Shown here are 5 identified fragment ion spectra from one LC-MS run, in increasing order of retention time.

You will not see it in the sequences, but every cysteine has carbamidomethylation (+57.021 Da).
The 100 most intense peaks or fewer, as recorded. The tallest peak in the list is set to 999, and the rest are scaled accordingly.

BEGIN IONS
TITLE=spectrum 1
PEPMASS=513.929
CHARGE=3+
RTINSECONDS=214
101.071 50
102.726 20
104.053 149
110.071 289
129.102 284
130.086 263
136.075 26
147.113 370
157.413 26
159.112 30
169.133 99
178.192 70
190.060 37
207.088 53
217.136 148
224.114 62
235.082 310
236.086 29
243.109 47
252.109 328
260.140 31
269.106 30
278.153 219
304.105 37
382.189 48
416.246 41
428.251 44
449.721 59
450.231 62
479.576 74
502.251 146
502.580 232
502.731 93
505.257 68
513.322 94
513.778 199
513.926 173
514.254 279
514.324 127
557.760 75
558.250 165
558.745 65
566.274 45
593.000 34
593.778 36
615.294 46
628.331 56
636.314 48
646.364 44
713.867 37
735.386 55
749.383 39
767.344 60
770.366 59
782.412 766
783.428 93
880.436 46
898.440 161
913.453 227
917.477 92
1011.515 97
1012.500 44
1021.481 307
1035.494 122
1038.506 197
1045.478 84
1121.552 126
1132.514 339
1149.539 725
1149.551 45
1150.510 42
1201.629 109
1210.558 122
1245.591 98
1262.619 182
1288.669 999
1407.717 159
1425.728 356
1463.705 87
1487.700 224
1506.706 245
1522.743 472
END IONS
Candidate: NHSQRPATEQLMK
Reliability: 0.99
Matched intensity: 51%
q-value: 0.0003
Observed mass: 1538.765 Da
Fragment assignments:
ion	m/z
immonium Q	101.071
immonium M	104.053
immonium H	110.071
y1-H2O	129.102
y1-NH3	130.086
y1	147.113
a2	224.114
b2-NH3	235.082
b2-NH3 13C	236.086
b2	252.109
y2-H2O	260.140
y2	278.153
y8-H2O^2	450.231
b9-NH3^2	502.731
p^3	513.926
b10-H2O^2	566.274
y6	749.383
y8	917.477
b9	1021.481
b10-NH3	1132.514
b10	1149.539
y10	1201.629
b11-NH3	1245.591
b11	1262.619
y11	1288.669
y12-H2O	1407.717
y12	1425.728

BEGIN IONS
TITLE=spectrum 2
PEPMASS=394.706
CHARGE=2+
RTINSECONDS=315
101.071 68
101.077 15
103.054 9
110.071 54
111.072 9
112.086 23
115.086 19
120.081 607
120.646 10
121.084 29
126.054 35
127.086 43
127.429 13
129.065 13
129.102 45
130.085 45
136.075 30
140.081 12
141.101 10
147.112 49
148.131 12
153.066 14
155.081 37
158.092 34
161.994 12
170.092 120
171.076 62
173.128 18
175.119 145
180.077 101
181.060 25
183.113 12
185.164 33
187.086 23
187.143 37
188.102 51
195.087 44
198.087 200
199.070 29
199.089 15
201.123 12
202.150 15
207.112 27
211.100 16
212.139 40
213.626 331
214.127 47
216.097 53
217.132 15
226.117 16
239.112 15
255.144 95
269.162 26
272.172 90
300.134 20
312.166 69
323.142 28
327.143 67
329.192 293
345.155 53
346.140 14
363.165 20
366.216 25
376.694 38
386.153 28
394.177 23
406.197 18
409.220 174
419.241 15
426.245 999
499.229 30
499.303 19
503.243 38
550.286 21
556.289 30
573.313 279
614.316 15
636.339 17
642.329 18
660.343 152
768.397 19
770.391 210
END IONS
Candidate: QSFPGPR
Reliability: 0.99
Matched intensity: 71%
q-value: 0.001
Observed mass: 787.397 Da
Fragment assignments:
ion	m/z
a1	101.071
immonium R-NH3	112.086
immonium F	120.081
immonium F 13C	121.084
PG-CO internal	127.086
PG internal	155.081
y1-NH3	158.092
y1	175.119
a2	188.102
b2-H2O	198.087
b2-NH3	199.070
b2-H2O 13C	199.089
y4^2	213.626
y4^2 13C	214.127
b2	216.097
y2-NH3	255.144
y2	272.172
y3-NH3	312.166
y3	329.192
b3-H2O	345.155
b3-NH3	346.140
b3	363.165
y4-NH3	409.220
y4	426.245
b5-H2O	499.229
y5-NH3	556.289
y5	573.313
y6-H2O	642.329
y6	660.343

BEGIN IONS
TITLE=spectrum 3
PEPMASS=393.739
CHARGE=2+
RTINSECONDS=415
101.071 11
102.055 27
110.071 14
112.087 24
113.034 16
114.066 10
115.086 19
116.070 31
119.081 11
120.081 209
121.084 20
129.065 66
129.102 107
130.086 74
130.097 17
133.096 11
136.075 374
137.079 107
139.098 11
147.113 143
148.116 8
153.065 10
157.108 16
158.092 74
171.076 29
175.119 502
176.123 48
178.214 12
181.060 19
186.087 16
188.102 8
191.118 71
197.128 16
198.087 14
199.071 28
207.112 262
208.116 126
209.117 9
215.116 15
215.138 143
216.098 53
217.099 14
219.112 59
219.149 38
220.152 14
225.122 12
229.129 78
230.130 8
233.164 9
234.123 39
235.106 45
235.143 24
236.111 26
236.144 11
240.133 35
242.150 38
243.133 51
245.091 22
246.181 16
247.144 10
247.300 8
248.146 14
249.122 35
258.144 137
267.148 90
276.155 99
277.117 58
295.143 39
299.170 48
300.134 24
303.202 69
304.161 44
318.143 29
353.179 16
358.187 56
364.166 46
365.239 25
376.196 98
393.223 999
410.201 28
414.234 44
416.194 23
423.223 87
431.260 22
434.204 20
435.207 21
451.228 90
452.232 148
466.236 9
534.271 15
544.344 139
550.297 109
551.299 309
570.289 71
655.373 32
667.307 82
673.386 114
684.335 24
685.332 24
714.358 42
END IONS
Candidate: LELQGVK
Reliability: 0.99
Matched intensity: 15%
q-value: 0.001
Observed mass: 785.463 Da
Fragment assignments:
ion	m/z
immonium Q	101.071
immonium E	102.055
y1-H2O	129.102
y1-NH3	130.086
y1	147.113
y1 13C	148.116
a2	215.138
b2-H2O	225.122
b2	243.133
y2	246.181
y3	303.202
y4-NH3	414.234
y4	431.260
y5	544.344
y6-H2O	655.373
y6	673.386

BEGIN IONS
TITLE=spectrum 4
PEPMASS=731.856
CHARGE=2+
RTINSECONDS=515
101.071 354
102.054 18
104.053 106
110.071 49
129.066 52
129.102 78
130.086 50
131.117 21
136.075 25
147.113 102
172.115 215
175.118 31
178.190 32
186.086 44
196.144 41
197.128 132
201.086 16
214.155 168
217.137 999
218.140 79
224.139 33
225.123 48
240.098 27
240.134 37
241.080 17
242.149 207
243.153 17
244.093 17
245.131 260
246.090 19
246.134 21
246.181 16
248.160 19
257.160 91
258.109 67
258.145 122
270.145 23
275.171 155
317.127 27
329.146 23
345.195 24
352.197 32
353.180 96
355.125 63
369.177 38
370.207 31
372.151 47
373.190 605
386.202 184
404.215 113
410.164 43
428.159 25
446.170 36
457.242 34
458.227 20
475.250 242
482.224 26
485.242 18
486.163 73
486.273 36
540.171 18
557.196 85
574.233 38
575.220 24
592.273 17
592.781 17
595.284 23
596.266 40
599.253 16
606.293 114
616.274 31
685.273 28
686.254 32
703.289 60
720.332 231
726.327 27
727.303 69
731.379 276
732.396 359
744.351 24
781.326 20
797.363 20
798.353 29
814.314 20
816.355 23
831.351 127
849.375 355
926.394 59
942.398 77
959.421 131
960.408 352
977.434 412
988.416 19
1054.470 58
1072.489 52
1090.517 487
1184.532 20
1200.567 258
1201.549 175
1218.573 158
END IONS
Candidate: MIQIQENMAEQK
Reliability: 0.99
Matched intensity: 71%
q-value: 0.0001
Observed mass: 1461.697 Da
Fragment assignments:
ion	m/z
immonium Q	101.071
immonium E	102.054
immonium M	104.053
y1-H2O	129.102
y1-NH3	130.086
y1	147.113
AE internal	201.086
IQ-CO internal	214.155
a2	217.137
a2 13C	218.140
QE-H2O internal	240.098
IQ internal	242.149
IQ internal 13C	243.153
EN internal	244.093
b2	245.131
NM internal	246.090
b2 13C	246.134
y2-H2O	257.160
QE internal	258.109
y2-NH3	258.145
y2	275.171
NMA internal	317.127
AEQ internal	329.146
a3	345.195
QIQ internal	370.207
QEN internal	372.151
b3	373.190
y3-H2O	386.202
y3	404.215
ENMA internal	446.170
y4-H2O	457.242
y4-NH3	458.227
y4	475.250
b4	486.273
y5	606.293
y6	720.332
y7	849.375
y8-H2O	959.421
y8-NH3	960.408
y8	977.434
y9	1090.517
y10-H2O	1200.567
y10-NH3	1201.549
y10	1218.573

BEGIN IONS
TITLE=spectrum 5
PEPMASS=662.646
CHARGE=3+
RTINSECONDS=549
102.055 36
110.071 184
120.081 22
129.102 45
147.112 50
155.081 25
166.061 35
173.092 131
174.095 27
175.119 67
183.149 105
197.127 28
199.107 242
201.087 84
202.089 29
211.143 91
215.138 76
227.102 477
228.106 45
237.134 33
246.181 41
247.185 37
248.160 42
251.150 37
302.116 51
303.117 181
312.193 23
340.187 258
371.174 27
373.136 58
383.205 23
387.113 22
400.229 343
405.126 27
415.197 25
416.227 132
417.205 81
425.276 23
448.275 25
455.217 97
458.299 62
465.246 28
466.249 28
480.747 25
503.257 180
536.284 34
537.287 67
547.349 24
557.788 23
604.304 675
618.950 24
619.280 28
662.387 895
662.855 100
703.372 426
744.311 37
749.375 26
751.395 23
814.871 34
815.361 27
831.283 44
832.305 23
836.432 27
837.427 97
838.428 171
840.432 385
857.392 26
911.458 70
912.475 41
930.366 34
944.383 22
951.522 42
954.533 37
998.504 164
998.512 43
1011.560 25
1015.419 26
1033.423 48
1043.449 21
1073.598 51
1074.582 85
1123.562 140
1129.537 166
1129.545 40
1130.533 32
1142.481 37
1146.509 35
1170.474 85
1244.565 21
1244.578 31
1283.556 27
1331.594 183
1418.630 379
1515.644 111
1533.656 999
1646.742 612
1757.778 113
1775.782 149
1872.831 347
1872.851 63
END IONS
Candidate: IPEIDSSDMSAHVTSPSGR
Reliability: 0.99
Matched intensity: 59%
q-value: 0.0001
Observed mass: 1984.916 Da
Fragment assignments:
ion	m/z
immonium E	102.055
immonium H	110.071
y1	175.119
a2	183.149
PE-CO internal	199.107
b2	211.143
PE internal	227.102
PE internal 13C	228.106
HV internal	237.134
a3	312.193
b3	340.187
DSSD internal	405.126
y4	416.227
y5	503.257
y6	604.304
y7	703.372
y16-H2O^2	814.871
y16-NH3^2	815.361
y8	840.432
b8	857.392
y10	998.504
y11	1129.545
y12	1244.565
b12	1283.556
y13	1331.594
y14	1418.630
y15-H2O	1515.644
y15	1533.656
y16	1646.742
y17-H2O	1757.778
y17	1775.782
y18	1872.831

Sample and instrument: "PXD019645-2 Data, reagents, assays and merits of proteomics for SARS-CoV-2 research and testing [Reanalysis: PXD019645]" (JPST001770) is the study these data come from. Cell line proteomes, deep-scale with peptide fractionation; LC-MS/MS on an Orbitrap Fusion Lumos; reanalysed with MaxQuant. The peptides result from digestion with trypsin. Acquired on Orbitrap Fusion Lumos.